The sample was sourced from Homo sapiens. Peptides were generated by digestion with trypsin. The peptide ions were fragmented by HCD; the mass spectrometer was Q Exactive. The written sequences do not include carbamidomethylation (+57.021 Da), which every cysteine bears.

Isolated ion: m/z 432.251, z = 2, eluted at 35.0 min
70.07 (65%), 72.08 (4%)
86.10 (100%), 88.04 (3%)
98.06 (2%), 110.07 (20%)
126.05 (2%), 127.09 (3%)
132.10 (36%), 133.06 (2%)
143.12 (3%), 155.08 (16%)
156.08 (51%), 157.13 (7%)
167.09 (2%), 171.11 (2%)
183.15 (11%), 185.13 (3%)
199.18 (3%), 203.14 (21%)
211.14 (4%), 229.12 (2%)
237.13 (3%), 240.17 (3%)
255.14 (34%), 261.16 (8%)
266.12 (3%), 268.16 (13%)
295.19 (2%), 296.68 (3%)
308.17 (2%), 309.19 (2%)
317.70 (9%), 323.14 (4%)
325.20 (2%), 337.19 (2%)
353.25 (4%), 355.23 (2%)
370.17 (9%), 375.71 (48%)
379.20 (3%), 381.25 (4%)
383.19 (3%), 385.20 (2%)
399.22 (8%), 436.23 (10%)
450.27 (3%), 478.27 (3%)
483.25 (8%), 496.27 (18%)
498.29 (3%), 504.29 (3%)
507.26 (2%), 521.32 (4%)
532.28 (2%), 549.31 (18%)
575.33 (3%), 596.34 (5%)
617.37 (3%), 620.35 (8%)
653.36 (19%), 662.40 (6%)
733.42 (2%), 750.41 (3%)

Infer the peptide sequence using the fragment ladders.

Since the precursor at m/z 432.251 has charge 2+, its neutral mass is 862.487 Da.

Starting from water plus a proton (19.018), the y series reads from the C-terminus:
y1 156.08: +137.06 = H
y2 255.14: +99.06 = V
y3 370.17: +115.03 = D
y4 483.25: +113.08 = L/I
y5 596.34: +113.09 = L/I
y6 653.36: +57.02 = G
y7 750.41: +97.05 = P
Last y ion to whole peptide (MH+): 113.08 = L/I

b ions, from the N-terminus, starting at a proton (1.007):
b2 211.14: +210.13 = a gap that may be L/I + P (this step gives no order)
b3 268.16: +57.02 = G
b4 381.25: +113.09 = L/I

So the match is LPGLIDVH, and its mass works out to 862.491 Da. The ladders do not distinguish L from I.

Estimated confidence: firm, 99%
Peak labels:
y(1): 156.08
y(2): 255.14
y(3): 370.17
y(4): 483.25
y(5): 596.34
y(6): 653.36
y(7): 750.41
y(7)^2: 375.71
b(2): 211.14
b(3): 268.16
b(4): 381.25
y(2)-H2O: 237.13
a(2): 183.15
a(3): 240.17
a(4): 353.25
int(PG-CO): 127.09
int(GL-CO): 143.12
int(PG): 155.08
int(GL): 171.11
int(ID): 229.12
int(GLID): 399.22
int(PGLID): 496.27
Imm-P: 70.07
Imm-V: 72.08
Imm-L/I: 86.10
Imm-D: 88.04
Imm-H: 110.07